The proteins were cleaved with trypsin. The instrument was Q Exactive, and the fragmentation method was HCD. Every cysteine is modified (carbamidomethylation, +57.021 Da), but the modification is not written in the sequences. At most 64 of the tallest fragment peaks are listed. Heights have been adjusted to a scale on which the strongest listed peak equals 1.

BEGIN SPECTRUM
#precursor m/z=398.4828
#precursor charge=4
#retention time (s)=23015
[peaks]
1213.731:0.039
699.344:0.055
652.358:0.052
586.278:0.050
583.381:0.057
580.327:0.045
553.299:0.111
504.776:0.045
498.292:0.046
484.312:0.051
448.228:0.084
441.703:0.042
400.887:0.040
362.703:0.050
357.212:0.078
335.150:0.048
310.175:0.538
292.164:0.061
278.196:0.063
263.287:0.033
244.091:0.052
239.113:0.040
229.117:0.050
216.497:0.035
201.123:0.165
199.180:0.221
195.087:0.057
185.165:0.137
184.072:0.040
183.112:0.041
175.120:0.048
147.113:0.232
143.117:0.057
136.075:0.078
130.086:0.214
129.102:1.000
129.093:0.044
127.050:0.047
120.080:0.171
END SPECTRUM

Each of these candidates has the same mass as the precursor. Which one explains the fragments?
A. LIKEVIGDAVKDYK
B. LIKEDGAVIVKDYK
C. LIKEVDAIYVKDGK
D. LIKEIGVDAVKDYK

The peptide is LIKEVIGDAVKDYK (A). b and y ions with a match: 8 for A, 5 for B, 4 for C and 5 for D.

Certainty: 0.99
Ion assignments:
y1-H2O	129.102
y2	310.175
y1	147.113
a2	199.180
y1-NH3	130.086
y4	553.299
y8²⁺	448.228
immonium Y	136.075
internal-KEV	357.212
y2-H2O	292.164
b5	583.381
y5	652.358
internal-GDA	244.091
b4	484.312
y9²⁺	504.776